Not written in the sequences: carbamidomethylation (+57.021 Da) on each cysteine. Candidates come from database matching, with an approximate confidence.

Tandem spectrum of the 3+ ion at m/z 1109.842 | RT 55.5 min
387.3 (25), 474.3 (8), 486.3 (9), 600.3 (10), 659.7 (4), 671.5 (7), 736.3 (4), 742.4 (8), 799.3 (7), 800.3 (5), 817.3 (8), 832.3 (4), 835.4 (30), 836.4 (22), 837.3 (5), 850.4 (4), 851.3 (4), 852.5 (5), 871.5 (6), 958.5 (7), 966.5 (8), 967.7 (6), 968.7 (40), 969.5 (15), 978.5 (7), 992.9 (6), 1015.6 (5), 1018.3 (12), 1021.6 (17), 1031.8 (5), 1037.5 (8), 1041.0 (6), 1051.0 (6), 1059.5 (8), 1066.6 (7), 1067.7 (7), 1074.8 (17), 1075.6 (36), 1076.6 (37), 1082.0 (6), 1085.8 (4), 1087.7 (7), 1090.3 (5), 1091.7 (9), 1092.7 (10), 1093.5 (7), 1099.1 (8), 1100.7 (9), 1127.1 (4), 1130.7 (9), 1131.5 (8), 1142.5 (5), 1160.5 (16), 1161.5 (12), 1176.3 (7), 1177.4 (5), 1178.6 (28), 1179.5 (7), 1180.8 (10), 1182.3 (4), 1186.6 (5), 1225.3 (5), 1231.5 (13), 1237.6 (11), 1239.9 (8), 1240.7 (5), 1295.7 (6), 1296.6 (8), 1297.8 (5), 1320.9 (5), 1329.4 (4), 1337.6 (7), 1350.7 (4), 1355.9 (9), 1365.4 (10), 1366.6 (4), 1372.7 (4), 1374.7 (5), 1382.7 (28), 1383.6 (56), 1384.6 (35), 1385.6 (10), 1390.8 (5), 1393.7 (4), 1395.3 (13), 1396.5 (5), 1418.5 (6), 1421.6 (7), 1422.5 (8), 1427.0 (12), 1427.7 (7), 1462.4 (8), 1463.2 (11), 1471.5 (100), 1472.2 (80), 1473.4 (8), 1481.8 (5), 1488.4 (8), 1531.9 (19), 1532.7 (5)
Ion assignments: 387.3 is y3+, 486.3 is y4+, 600.3 is y5+, 671.5 is y6+, 742.4 is y7+, 871.5 is y8+, 958.5 is y9+, 1059.5 is y10+, 1130.7 is y11+, 1231.5 is y12+, 1075.6 is y20++, 850.4 is b9+, 978.5 is b10+, 1178.6 is b12+, 1393.7 is b14+, 835.4 is b16++, 1471.5 is b29++, 1160.5 is b12-H2O+, 1355.9 is b27-H2O++, 1462.4 is b29-H2O++, 1237.6 is a13+, 1131.5 is y11+ isotope, 1179.5 is b12+ isotope
Likeliest peptide: SSDASSESVQTVSQM[Oxidation]EVQSLTATSEAANVPDR
P(correct): 90%
Close rivals: n/a
Calculated mass: 3326.5056 Da
Explained intensity: 32%
Bond coverage: 15 of 31
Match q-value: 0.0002
Protein: Oxidation resistance protein 1 (Oxr1, Q4KMM3)
Species: Mus musculus
Observed mass: 3326.504 Da
Residues whose order the peaks leave open: S1-V9, T11-V12, S13-Q14, M15-E16, V17-L20, P30-R32

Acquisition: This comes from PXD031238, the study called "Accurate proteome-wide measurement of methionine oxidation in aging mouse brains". Sample: Mus musculus. Conditions of this sample: strain: C57BL/6; material: brain cortex. Proteins were proteolysed with trypsin. Instrument = Orbitrap Fusion Lumos; fragmentation = CID. Expect fragment mass errors of up to 0.5 m/z.